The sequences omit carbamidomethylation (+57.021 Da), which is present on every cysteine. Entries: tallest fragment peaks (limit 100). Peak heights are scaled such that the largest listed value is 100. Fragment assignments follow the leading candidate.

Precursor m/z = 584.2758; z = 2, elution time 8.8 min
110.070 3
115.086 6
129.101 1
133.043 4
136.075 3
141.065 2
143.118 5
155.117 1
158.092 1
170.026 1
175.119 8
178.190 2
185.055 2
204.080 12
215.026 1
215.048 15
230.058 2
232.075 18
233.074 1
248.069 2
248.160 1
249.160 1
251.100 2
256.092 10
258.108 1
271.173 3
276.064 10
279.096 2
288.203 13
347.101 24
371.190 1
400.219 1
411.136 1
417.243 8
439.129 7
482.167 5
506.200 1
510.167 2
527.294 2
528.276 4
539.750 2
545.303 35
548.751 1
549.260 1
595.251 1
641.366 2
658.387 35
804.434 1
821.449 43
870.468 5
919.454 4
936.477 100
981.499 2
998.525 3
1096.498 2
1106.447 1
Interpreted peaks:
y1 +R 175.119
y2 +L 288.203
y3 +E 417.243
y4 +Q 545.303
y5 +I 658.387
y6 +Y 821.449
y7 +D 936.477
y8 +C 1096.498
b2 +AC 232.075
b3 +D 347.101
b4 +Y 510.167
y1-17 158.092
y2-17 271.173
y3-17 400.219
y4-18 527.294
y4-17 528.276
y5-17 641.366
y7-17 919.454
y8-18^2 539.750
a2 204.080
a4 482.167
int(CD-28) 248.069
int(DY-28) 251.100
int(QE) 258.108
int(CD) 276.064
int(DY) 279.096
int(IQE) 371.190
int(CDY) 439.129
imm(C(cam)) 133.043
imm(Y) 136.075
Proposed peptide: ACDYIQELR [99%]
Modifications: only the fixed ones | Elemental formula: C49H78N14O17S | Precursor error: -1.7 ppm | Bond coverage: 8 of 8 | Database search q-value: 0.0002 | Precursor neutral mass: 1166.537 Da

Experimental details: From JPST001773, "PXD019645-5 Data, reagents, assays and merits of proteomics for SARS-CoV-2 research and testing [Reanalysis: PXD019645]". The digest was prepared with trypsin. Analysis was carried out on Orbitrap Fusion Lumos.